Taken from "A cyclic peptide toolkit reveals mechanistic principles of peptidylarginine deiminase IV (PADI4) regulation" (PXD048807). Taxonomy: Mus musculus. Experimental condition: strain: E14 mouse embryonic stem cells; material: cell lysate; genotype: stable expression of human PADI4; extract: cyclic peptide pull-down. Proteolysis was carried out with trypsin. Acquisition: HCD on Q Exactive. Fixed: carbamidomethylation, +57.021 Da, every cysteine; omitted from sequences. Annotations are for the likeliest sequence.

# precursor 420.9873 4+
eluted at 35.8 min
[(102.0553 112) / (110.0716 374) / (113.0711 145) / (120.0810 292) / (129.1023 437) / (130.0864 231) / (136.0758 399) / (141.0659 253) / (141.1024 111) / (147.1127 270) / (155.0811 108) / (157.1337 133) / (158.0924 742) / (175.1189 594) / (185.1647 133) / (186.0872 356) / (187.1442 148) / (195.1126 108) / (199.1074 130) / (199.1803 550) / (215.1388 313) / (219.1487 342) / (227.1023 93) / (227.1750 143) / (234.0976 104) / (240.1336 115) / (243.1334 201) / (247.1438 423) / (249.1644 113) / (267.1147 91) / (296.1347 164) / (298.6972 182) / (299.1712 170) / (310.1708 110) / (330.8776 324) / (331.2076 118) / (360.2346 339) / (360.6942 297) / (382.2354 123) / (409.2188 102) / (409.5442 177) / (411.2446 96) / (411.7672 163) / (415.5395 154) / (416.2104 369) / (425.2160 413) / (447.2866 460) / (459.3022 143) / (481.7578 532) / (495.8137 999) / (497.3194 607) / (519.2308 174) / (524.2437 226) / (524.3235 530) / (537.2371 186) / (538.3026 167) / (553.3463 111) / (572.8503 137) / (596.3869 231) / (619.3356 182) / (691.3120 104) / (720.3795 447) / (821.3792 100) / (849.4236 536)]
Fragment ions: 175.1189 -> y1, 553.3463 -> y5, 411.7672 -> y7^2, 447.2866 -> y8^2, 495.8137 -> y9^2, 330.8776 -> y9^3, 524.3235 -> y10^2, 572.8503 -> y11^2, 382.2354 -> y11^3, 411.2446 -> y12^3, 296.1347 -> b3, 537.2371 -> b6, 691.3120 -> b8, 409.2188 -> b13^3, 158.0924 -> y1-NH3, 141.0659 -> b2-H2O, 519.2308 -> b6-H2O, 110.0716 -> imm H
Peptide matches:
- GTHPGSPGPALRPLPAR - 0.99
Elemental formula: C74H121N25O20
Theoretical neutral mass: 1679.9220 Da
Precursor error: -1.1 ppm
From protein: Zinc finger protein 444 (Zfp444, Q3TDV8)
Protein positions: 234-250
Taxon: Mus musculus
Residues the ladder does not order: G1-H3, P4-G5, L11-R12, L14-A16